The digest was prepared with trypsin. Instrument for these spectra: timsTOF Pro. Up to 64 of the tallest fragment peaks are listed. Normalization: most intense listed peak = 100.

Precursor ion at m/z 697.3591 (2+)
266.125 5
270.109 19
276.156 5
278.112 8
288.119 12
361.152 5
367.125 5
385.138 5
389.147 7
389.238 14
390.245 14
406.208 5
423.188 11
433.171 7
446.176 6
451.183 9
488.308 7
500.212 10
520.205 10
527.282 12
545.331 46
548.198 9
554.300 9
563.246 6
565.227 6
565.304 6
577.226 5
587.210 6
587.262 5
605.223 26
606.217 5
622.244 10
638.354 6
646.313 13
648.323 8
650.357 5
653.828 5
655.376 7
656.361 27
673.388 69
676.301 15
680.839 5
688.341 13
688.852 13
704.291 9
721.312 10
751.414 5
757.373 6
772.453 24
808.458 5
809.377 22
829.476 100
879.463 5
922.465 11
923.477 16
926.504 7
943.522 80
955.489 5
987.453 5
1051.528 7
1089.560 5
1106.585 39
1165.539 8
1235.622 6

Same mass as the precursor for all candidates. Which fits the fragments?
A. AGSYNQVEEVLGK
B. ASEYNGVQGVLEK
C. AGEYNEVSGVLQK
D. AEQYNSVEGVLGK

B: ASEYNGVQGVLEK.

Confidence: 0.90
Interpreted peaks: {"y2": 276.156, "y3": 389.238, "y4": 488.308, "y5": 545.331, "y6": 673.388, "y7": 772.453, "y8": 829.476, "y9": 943.522, "y10": 1106.585, "y11": 1235.622, "b3": 288.119, "b4": 451.183, "b5": 565.227, "b6": 622.244, "b7": 721.312, "y6-H2O": 655.376, "y6-NH3": 656.361, "y9-NH3": 926.504, "y10-NH3": 1089.560, "b3-H2O": 270.109, "b4-H2O": 433.171, "b5-NH3": 548.198, "b6-NH3": 605.223, "b7-NH3": 704.291, "b10-H2O": 987.453, "a4": 423.188, "p-H2O²⁺": 688.341, "YN internal": 278.112}